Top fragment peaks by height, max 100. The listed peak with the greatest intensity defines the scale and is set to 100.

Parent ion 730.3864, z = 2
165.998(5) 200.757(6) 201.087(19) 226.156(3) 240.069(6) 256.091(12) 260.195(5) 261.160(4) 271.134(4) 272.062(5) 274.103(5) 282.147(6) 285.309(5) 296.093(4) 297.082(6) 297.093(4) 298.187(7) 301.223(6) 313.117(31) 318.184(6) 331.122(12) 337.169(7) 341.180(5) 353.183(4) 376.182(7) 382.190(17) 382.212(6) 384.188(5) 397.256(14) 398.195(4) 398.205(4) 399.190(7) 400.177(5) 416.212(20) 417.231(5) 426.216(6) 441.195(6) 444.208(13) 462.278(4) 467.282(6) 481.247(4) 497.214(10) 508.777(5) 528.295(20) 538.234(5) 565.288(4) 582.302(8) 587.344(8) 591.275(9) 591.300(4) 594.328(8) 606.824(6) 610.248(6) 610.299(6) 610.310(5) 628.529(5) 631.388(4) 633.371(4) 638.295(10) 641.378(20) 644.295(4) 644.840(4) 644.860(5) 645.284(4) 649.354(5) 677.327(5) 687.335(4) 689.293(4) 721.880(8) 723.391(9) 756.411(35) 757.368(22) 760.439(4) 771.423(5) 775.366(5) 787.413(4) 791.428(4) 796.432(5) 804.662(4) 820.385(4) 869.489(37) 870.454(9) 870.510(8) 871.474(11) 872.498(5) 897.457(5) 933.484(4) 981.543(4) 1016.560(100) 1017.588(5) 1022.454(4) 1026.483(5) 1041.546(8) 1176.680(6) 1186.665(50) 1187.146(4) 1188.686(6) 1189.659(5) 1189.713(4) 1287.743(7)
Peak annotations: y8 at 1016.560, y10 at 1186.665, y7 at 869.489, y6 at 756.411, b3-H2O at 313.117, a4 at 416.212, y4 at 528.295, y5 at 641.378, internal-LMH at 382.190, y3 at 397.256, b4 at 444.208, b2-H2O at 256.091, b3 at 331.122, internal-DLMH at 497.214, b5 at 591.275, y8^2 at 508.777, y2 at 260.195, b2 at 274.103, internal-IF at 261.160
Rank 1: [Carbamidomethyl]-DTGIFLDLMHLK 65%; other 35%

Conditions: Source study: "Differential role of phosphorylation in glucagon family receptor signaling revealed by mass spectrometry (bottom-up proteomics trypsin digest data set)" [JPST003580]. The analysed material came from Homo sapiens. Conditions of this sample: strain: FreeStyle 293-F; material: cells; treatment: vehicle (DMSO); time: 10 min. The peptides result from digestion with trypsin.